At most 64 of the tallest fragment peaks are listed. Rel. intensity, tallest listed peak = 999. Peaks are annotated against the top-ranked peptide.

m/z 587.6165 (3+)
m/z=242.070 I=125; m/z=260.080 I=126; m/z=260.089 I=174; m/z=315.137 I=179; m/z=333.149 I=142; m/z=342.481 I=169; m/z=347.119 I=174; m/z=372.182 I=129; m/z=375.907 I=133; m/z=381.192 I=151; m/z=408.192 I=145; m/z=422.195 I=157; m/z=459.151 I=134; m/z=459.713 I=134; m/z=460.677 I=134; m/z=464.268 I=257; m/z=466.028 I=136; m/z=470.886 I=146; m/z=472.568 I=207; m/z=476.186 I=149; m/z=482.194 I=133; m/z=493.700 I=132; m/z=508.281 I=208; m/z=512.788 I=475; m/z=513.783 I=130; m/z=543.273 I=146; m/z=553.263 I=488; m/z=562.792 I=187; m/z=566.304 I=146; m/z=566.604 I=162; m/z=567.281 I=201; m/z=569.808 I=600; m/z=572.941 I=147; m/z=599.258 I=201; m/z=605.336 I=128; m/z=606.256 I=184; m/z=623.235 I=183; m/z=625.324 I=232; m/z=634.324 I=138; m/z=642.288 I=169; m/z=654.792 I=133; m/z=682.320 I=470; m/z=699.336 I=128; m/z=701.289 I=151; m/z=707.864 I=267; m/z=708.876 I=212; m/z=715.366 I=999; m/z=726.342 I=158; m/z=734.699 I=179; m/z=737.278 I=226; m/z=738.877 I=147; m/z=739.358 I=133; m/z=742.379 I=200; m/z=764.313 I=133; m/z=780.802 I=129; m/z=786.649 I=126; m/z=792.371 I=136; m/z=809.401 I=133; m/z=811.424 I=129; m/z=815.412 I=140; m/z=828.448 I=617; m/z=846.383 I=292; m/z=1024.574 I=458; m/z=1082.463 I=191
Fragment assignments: 715.366: y5; 828.448: y6; 464.268: y7++; 1024.574: y8; 512.788: y8++; 569.808: y9++; 634.324: y10++; 707.864: y11++; 260.089: b2; 347.119: b3; 623.235: b5; 737.278: b6; 811.424: y6-NH3; 625.324: y10-H2O++; 742.379: y12-H2O++; 476.186: b4-H2O
Leading candidate: (cam)-SDSFENPVLQQHFR
ID confidence: 70%
Observed mass: 1759.828 Da

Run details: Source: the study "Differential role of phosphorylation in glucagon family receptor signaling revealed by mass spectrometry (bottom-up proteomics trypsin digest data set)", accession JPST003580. Material from Homo sapiens was analysed. Sample details: strain: FreeStyle 293-F; material: cells; treatment: biotinylated GCGR antagonist; dose: 1 µM; time: 10 min. The sample was digested using trypsin.